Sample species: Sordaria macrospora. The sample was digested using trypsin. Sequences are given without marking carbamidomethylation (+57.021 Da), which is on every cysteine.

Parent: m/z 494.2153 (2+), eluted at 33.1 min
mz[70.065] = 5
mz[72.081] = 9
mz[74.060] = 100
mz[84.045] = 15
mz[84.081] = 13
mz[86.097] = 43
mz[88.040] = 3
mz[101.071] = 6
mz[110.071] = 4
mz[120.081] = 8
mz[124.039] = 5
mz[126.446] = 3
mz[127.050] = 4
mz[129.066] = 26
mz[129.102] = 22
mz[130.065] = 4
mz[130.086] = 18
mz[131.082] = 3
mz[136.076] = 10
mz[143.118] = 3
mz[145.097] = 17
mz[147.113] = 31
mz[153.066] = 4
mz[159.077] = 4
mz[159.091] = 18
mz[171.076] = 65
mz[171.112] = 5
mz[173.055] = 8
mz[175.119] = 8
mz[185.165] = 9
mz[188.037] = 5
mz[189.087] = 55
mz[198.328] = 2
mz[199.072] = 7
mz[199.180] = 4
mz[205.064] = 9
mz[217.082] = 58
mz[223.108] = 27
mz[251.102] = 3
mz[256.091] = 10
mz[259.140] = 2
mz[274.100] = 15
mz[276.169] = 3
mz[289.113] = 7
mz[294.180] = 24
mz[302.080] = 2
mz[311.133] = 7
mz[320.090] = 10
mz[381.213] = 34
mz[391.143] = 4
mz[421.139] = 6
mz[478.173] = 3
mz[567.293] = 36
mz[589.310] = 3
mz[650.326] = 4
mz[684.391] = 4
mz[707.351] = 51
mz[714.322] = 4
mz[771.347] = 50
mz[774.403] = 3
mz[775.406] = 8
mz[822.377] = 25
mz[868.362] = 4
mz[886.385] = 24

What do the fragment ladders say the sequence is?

The precursor ion (m/z 494.2153, charge 2+) has a neutral mass of 986.416 Da.

y ions, from the C-terminus, starting at water plus a proton (19.018):
y1 147.113: +128.095 = K
y2 294.180: +147.067 = F
y3 381.213: +87.033 = S
y4 567.293: +186.080 = W
y5 714.322: +147.029 = M(+15.99)
y6 771.347: +57.025 = G
y7 886.385: +115.038 = D
MH+ exceeds the last y ion by 101.04, corresponding to T

b fragments, read from the N-terminus, starting with one proton (1.007):
b2 217.082: +216.075 = a gap (could be D + T, or E + S, in either order)
b3 274.100: +57.018 = G
b4 421.139: +147.039 = M(+15.99)

The spectrum matches TDGM(ox)WSFK, whose calculated mass is 986.417 Da.

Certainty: 0.99
Peak assignments: 74.060 (a1), 84.081 (imm K-NH3), 88.040 (imm D), 120.081 (imm F), 129.102 (y1-H2O), 130.086 (y1-NH3), 147.113 (y1), 159.091 (imm W), 173.055 (DG internal), 189.087 (a2), 199.072 (b2-H2O), 205.064 (GM(ox) internal), 217.082 (b2), 256.091 (b3-H2O), 274.100 (b3), 276.169 (y2-H2O), 294.180 (y2), 320.090 (DGM(ox) internal), 381.213 (y3), 391.143 (GM(ox)W internal), 421.139 (b4), 478.173 (GM(ox)WS internal), 567.293 (y4), 650.326 (y5-CH4SO), 707.351 (y6-CH4SO), 714.322 (y5), 771.347 (y6), 822.377 (y7-CH4SO), 868.362 (y7-H2O), 886.385 (y7)